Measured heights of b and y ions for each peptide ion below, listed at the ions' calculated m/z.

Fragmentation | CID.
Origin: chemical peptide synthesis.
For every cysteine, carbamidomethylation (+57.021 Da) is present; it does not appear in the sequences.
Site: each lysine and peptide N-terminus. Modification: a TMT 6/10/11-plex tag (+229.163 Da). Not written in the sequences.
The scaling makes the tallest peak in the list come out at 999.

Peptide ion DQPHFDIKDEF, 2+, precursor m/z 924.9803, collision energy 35
345.1971	484	b(1)
473.2557	379	b(2)
485.2350	91	b(6)^2+
498.2660	45	y(6)^2+
570.3085	45	b(3)
571.8002	45	y(7)^2+
640.3297	76	y(8)^2+
688.8560	121	y(9)^2+
707.3674	227	b(4)
720.4060	272	b(8)^2+
752.8853	76	y(10)^2+
767.4137	227	y(4)
777.9195	999	b(9)^2+
842.4408	878	b(10)^2+
854.4358	242	b(5)
880.4977	741	y(5)
969.4628	681	b(6)
995.5247	242	y(6)
1082.5469	151	b(7)
1142.5931	197	y(7)
1279.6520	91	y(8)
1376.7048	394	y(9)
1504.7633	61	y(10)

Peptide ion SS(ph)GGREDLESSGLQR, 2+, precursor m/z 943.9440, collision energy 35
317.2022	10	b(1)
416.2616	10	y(3)
473.2831	90	y(4)
484.2006	10	b(2)
499.7107	20	b(7)^2+
502.7540	10	y(9)^2+
541.2220	10	b(3)
556.2527	10	b(8)^2+
560.3151	60	y(5)
598.2435	10	b(4)
620.7740	20	b(9)^2+
645.3259	20	y(11)^2+
647.3471	160	y(6)
664.2900	30	b(10)^2+
673.8366	40	y(12)^2+
702.3473	40	y(13)^2+
707.8061	20	b(11)^2+
736.3168	40	b(12)^2+
754.3446	40	b(5)
776.3897	50	y(7)
785.8465	60	y(14)^2+
792.8588	20	b(13)^2+
856.8881	30	b(14)^2+
883.3872	100	b(6)
889.4738	999	y(8)
998.4142	180	b(7)
1004.5007	50	y(9)
1111.4983	20	b(8)
1133.5433	30	y(10)
1240.5408	70	b(9)
1289.6444	10	y(11)
1327.5729	20	b(10)
1346.6659	20	y(12)
1403.6874	50	y(13)
1712.7690	20	b(14)

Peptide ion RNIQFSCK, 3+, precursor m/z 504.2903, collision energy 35
188.6415	31	y(1)^2+
193.6393	62	b(1)^2+
250.6608	156	b(2)^2+
268.6568	125	y(2)^2+
307.2028	156	b(3)^2+
312.1729	62	y(3)^2+
371.2321	531	b(4)^2+
376.2757	656	y(1)
385.7071	62	y(4)^2+
386.2713	94	b(1)
444.7663	375	b(5)^2+
449.7363	62	y(5)^2+
488.2823	437	b(6)^2+
536.3064	656	y(2)
568.2976	219	b(7)^2+
613.3983	156	b(3)
623.3384	999	y(3)
741.4569	156	b(4)
770.4068	593	y(4)
888.5253	62	b(5)
898.4654	31	y(5)
1011.5494	62	y(6)

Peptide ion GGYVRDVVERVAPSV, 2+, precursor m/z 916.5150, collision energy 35
287.1917	20	b(1)
302.1711	70	y(3)
344.2131	40	b(2)
373.2082	30	y(4)
488.7743	30	b(7)^2+
507.2765	170	b(3)
538.3085	70	b(8)^2+
602.8298	190	b(9)^2+
606.3448	180	b(4)
613.8462	50	y(11)^2+
628.3777	500	y(6)
663.3804	40	y(12)^2+
680.8804	380	b(10)^2+
730.4146	190	b(11)^2+
744.9121	250	y(13)^2+
757.4203	500	y(7)
762.4460	270	b(5)
765.9331	380	b(12)^2+
773.4229	60	y(14)^2+
814.4595	140	b(13)^2+
856.4887	260	y(8)
857.9755	480	b(14)^2+
877.4730	999	b(6)
955.5571	989	y(9)
976.5413	60	b(7)
1070.5841	410	y(10)
1075.6097	100	b(8)
1204.6523	559	b(9)
1226.6852	30	y(11)
1325.7535	10	y(12)
1360.7534	10	b(10)
1488.8169	30	y(13)
1530.8590	10	b(12)

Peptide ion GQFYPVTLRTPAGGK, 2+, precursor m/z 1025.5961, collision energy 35
376.2757	118	y(1)
415.2502	183	b(2)
433.2972	32	y(2)
458.2823	32	y(7)^2+
490.3187	75	y(3)
561.3558	54	y(4)
562.3187	322	b(3)
565.3481	11	y(9)^2+
614.8824	21	y(10)^2+
646.3716	32	b(9)^2+
658.4086	215	y(5)
663.4088	54	y(11)^2+
696.8955	32	b(10)^2+
725.3820	612	b(4)
744.9404	64	y(12)^2+
745.4219	21	b(11)^2+
759.4562	183	y(6)
780.9404	43	b(12)^2+
809.4512	43	b(13)^2+
818.4746	64	y(13)^2+
822.4348	21	b(5)
837.9619	86	b(14)^2+
882.5039	86	y(14)^2+
915.5573	107	y(7)
921.5032	193	b(6)
1028.6414	21	y(8)
1129.6891	183	y(9)
1135.6349	64	b(8)
1228.7574	64	y(10)
1291.7361	150	b(9)
1325.8103	999	y(11)
1392.7837	107	b(10)
1488.8735	301	y(12)
1489.8364	161	b(11)
1560.8735	32	b(12)
1617.8950	21	b(13)
1635.9420	107	y(13)
1674.9165	97	b(14)
1764.0006	43	y(14)